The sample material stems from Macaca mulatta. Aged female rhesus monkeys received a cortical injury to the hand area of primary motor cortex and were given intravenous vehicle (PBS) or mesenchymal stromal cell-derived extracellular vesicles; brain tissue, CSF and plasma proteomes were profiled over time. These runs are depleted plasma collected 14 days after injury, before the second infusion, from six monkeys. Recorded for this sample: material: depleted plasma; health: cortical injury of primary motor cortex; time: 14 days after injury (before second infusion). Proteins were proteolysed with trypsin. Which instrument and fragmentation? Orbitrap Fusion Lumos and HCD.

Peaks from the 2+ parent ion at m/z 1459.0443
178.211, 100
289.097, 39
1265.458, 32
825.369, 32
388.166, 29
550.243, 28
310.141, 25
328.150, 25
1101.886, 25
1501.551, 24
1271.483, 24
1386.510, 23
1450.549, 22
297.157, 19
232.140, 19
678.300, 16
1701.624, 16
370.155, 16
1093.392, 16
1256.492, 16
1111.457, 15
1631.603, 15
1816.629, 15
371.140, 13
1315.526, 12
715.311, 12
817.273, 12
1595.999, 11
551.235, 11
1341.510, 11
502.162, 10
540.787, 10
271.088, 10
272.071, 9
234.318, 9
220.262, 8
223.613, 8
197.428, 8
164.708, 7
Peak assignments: y2+ +GR (232.140), y5+ +C(cam)GT (550.243), y6+ +Q (678.300), y7+ +F (825.369), y10+ +GND (1111.457), y11+ +C(cam) (1271.483), y12+ +D (1386.510), y13+ +D (1501.551), y15+ +AE (1701.624), y16+ +D (1816.629), y19++ +PC(cam)E (1101.886), y22++ +PTE (1265.458), b2+ +QC(cam) (289.097), b3+ +V (388.166), b6+ +PTE (715.311), y19-NH3++ (1093.392), b2-H2O+ (271.088), b2-NH3+ (272.071), b3-H2O+ (370.155), b3-NH3+ (371.140), p-NH3++ (1450.549), PTE-H2O internal (310.141), PTE internal (328.150), PC(cam)ED internal (502.162)
Possible identities:
1. QC(cam)VPTEPC(cam)EDAEDDC(cam)GNDFQC(cam)GTGR: almost certain, 99%
PTMs: carbamidomethylation on C2, carbamidomethylation on C8, carbamidomethylation on C15 and carbamidomethylation on C21; Elemental formula: C112H169N35O49S4; Monoisotopic mass: 2916.0691 Da; Precursor mass error: +1.7 ppm; Intensity explained: 66%; Cleavages seen: 13 of 24; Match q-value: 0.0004; Organism: Macaca mulatta; Observed mass: 2916.074 Da; Order not fixed by the main ion series: Q1-C2, P4-E6, P7-E9, A11-E12, G16-D18, C21-T23, G24-R25